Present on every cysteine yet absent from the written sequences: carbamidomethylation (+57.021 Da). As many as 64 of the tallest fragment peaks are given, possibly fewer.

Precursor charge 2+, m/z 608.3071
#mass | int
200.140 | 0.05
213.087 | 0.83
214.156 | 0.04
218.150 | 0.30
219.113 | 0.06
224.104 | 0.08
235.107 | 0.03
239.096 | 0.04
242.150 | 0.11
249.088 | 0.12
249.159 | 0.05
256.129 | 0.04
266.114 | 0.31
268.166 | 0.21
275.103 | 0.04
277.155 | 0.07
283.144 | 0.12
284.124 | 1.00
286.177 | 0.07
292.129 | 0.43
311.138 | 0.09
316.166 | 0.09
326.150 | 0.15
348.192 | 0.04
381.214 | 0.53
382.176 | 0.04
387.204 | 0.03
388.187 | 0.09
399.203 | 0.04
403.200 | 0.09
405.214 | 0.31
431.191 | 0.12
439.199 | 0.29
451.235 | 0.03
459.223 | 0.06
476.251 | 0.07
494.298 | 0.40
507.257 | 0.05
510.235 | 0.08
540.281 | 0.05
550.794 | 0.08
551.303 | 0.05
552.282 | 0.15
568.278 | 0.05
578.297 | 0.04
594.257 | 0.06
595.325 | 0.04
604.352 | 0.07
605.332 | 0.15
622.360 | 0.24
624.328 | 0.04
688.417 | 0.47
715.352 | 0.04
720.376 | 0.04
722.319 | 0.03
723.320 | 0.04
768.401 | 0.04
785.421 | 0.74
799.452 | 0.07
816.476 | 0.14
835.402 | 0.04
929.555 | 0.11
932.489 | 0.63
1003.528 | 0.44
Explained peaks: 218.150 = y2, 381.214 = y3, 494.298 = y4, 622.360 = y5, 785.421 = y6, 932.489 = y7, 1003.528 = y8, 550.794 = y9^2, 213.087 = b2, 284.124 = b3, 431.191 = b4, 594.257 = b5, 722.319 = b6, 835.402 = b7, 200.140 = y2-H2O, 605.332 = y5-NH3, 768.401 = y6-NH3, 266.114 = b3-H2O, 256.129 = a3, 403.200 = a4, 214.156 = int QL-CO, 219.113 = int AF, 235.107 = int YA, 242.150 = int QL, 249.159 = int LY-CO, 277.155 = int LY, 283.144 = int FY-CO, 292.129 = int YQ, 311.138 = int FY, 316.166 = int PAF, 348.192 = int LYA, 382.176 = int AFY, 405.214 = int YQL, 439.199 = int FYQ, 476.251 = int QLYA, 510.235 = int AFYQ, 552.282 = int FYQL, 568.278 = int YQLY, 720.376 = int PAFYQL
Potential peptides:
1) DPAFYQLYAK (very strong, 99%)
Theoretical neutral mass: 1214.5972 Da
Mass error: +2.0 ppm
Matched intensity: 79%
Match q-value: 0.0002
Residues the ladder does not order: A9-K10

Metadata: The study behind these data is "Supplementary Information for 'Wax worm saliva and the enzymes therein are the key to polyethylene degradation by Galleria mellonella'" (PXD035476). Organism(s): Galleria mellonella. Recorded for this sample: material: saliva; time: larva; medium: beeswax. For digestion, trypsin was used. Tandem mass spectra were obtained on Q Exactive HF.